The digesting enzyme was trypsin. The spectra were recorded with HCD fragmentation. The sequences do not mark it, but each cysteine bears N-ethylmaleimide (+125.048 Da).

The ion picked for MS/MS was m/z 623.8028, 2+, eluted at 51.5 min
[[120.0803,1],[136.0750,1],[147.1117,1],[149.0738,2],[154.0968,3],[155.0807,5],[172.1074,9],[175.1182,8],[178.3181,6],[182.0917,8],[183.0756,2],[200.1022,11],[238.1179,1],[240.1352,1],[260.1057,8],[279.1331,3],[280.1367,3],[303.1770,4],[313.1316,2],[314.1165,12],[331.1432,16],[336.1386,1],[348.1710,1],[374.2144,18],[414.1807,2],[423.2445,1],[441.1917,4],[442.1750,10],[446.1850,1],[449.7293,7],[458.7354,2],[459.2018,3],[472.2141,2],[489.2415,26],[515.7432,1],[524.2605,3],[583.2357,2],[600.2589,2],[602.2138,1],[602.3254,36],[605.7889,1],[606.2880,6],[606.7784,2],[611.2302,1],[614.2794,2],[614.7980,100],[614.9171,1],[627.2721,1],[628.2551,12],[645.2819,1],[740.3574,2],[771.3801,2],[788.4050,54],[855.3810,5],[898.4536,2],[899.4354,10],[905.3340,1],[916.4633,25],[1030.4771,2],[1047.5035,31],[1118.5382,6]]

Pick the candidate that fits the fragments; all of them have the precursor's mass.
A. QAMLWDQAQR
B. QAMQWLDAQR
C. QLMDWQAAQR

It is B, QAMQWLDAQR. Per candidate, the matched b and y ions number 10 for A, 15 for B and 4 for C.

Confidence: high
Fragment matches: 614.7980 (precursor-H2O++); 788.4050 (y6+); 602.3254 (y5+); 1047.5035 (y8+); 489.2415 (y4+); 916.4633 (y7+); 374.2144 (y3+); 331.1432 (b3+); 314.1165 (b3-NH3+); 628.2551 (b5-NH3+); 200.1022 (b2+); 442.1750 (b4-NH3+); 899.4354 (y7-NH3+); 172.1074 (a2+); 260.1057 (internal-MQ); 182.0917 (b2-H2O+); 175.1182 (y1+); 449.7293 (y7-H2O++); 1118.5382 (y9+); 855.3810 (b7-H2O+); 441.1917 (b4-H2O+); 303.1770 (y2+); 524.2605 (y8++); 459.2018 (b4+); 313.1316 (b3-H2O+); 183.0756 (b2-NH3+); 898.4536 (y7-H2O+); 771.3801 (y6-NH3+); 458.7354 (y7++); 1030.4771 (y8-NH3+); 472.2141 (y4-NH3+); 740.3574 (b6-H2O+); 446.1850 (internal-MQW); 645.2819 (b5+); 515.7432 (y8-NH3++); 627.2721 (b5-H2O+)